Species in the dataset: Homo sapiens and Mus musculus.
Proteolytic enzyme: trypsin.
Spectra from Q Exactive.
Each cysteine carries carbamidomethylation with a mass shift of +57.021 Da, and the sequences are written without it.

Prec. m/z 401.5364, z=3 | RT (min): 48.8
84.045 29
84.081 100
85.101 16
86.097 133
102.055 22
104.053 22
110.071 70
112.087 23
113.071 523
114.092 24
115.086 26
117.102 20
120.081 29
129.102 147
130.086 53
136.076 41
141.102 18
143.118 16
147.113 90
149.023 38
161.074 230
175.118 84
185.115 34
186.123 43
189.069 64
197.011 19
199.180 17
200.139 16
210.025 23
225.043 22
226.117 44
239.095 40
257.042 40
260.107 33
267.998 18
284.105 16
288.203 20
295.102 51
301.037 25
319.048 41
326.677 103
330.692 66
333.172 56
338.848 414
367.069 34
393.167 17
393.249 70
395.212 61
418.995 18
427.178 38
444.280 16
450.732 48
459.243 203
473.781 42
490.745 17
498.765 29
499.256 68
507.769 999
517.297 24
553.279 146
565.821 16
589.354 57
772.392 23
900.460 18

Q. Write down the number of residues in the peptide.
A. Its length is 10 residues.

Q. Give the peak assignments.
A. 175.118 is y1, 330.692 is y5(2+), 395.212 is y6(2+), 459.243 is y7(2+), 507.769 is y8(2+), 338.848 is y8(3+), 189.069 is b2, 772.392 is y6-NH3, 900.460 is y7-NH3, 450.732 is y7-NH3(2+), 498.765 is y8-H2O(2+), 499.256 is y8-NH3(2+), 161.074 is a2, 226.117 is int(PQ), 84.045 is immonium E-H2O, 86.097 is immonium L/I, 102.055 is immonium E, 104.053 is immonium M, 112.087 is immonium R-NH3

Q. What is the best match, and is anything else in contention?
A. GMPQEERLSR
Confidence in the match: secure, 99%